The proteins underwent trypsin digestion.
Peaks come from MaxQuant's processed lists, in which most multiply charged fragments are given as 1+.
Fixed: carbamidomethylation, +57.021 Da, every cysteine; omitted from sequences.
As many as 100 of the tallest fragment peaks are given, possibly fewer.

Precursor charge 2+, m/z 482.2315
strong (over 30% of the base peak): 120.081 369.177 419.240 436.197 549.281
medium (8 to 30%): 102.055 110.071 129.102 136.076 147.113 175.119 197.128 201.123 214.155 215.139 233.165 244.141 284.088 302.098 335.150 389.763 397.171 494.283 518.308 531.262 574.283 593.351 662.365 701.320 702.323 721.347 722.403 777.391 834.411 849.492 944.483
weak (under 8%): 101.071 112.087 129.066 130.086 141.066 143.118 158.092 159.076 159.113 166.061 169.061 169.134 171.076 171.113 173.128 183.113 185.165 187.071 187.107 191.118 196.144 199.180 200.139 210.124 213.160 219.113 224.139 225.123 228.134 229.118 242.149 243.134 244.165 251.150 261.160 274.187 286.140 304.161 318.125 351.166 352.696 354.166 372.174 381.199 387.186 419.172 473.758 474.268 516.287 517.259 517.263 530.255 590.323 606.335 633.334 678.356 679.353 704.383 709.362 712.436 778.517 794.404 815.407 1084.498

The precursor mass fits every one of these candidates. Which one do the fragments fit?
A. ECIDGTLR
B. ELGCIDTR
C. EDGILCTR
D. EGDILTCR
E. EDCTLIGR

EGDILTCR (D). Totals of matched b and y ions: 2 for A, 3 for B, 6 for C, 9 for D and 2 for E.

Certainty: near certain
Peak labels: y1+ = 175.12 | y2+ = 335.15 | y3+ = 436.20 | y4+ = 549.28 | y5+ = 662.37 | y6+ = 777.39 | y7+ = 834.41 | b2+ = 187.07 | b3+ = 302.10 | y1-NH3+ = 158.09 | y2-NH3+ = 318.13 | y3-NH3+ = 419.17 | b2-H2O+ = 169.06 | b3-H2O+ = 284.09 | b4-H2O+ = 397.17 | a1+ = 102.06 | a2+ = 159.08 | internal GDI = 286.14 | immonium R-NH3 = 112.09